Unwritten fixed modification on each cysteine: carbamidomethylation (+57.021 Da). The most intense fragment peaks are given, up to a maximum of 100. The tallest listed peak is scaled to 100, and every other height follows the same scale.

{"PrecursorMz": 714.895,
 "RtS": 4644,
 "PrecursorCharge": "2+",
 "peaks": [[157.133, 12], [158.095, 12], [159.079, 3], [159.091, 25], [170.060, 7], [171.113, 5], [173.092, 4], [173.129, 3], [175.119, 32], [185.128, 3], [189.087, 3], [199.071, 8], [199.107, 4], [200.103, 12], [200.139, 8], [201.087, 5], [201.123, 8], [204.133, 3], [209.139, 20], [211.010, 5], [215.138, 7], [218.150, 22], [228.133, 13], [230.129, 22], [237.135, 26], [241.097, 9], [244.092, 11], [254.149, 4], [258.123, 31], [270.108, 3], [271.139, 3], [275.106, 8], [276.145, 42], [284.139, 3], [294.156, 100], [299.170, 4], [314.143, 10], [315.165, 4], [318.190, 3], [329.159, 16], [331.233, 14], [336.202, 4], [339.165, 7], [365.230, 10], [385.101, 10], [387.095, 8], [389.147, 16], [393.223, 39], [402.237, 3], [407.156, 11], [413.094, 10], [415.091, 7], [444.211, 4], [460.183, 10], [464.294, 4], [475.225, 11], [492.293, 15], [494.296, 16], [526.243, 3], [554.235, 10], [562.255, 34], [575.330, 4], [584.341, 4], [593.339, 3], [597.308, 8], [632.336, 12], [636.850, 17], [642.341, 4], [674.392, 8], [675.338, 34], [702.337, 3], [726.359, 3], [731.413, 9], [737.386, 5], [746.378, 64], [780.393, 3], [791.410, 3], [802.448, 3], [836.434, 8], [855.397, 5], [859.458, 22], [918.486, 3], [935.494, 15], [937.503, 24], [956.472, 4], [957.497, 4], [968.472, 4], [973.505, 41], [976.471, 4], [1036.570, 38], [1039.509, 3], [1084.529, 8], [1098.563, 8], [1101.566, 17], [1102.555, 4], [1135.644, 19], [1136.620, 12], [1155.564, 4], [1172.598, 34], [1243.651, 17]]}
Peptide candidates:
1. GVHVVTVNEYLAK [99%]
Modified residues: none; Formula: C65H105N17O19; Calculated monoisotopic mass: 1427.7773 Da; Backbone bonds with an ion: 9 of 12; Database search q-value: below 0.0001; Source protein: Protein translocase subunit SecA 1 (secA1, Q5LWK0); Neutral mass: 1427.775 Da; Order taken from the database: G1-V2, N8-E9, A12-K13
Fragment matches: {"b3": 294.156, "b3-H2O": 276.145, "b4": 393.223, "y9": 1036.570, "y8": 937.503, "y2": 218.150, "y10": 1135.644, "y11++": 636.850, "y4": 494.296, "int NEY-H2O": 389.147, "b9": 935.494, "b5": 492.293, "y3": 331.233, "int NEY": 407.156, "a4": 365.230, "y2-NH3": 201.123, "b7-H2O": 674.392, "b10": 1098.563, "y2-H2O": 200.139, "y6": 737.386, "int TVN": 315.165, "int TVNE": 444.211, "int VHV": 336.202, "a5": 464.294, "b6-H2O": 575.330, "b6": 593.339}
Probable second peptide in the scan: WAAQNLALSGQDR [z=2] - y1 175.119, b2 258.123, b3 329.159, y4 475.225, y5 562.255, y6 675.338, y7 746.378, y8 859.458, y9 973.505, y10 1101.566, y11 1172.598

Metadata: The study covers Alteromonas macleodii and Ruegeria pomeroyi DSS-3. The sample: strain: DSS-3; material: cells; medium: acetate. enzyme=trypsin. MS/MS acquired on Orbitrap Fusion.